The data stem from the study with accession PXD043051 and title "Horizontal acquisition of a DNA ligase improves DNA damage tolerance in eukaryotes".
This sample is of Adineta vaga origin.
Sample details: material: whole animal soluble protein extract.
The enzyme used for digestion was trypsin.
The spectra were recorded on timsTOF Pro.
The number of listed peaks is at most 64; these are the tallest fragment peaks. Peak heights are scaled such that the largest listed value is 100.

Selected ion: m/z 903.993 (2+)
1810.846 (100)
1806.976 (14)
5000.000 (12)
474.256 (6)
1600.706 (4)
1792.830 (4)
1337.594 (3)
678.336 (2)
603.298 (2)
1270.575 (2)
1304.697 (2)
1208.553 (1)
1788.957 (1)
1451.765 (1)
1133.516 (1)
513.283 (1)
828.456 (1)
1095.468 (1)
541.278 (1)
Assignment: EIIFPEHIPLSEVQR (weak)
Observed mass: 1805.971 Da
Peaks accounted for: prec at 1806.976, y(11) at 1304.697, y(12) at 1451.765, y(4)-H2O at 513.283, y(7) at 828.456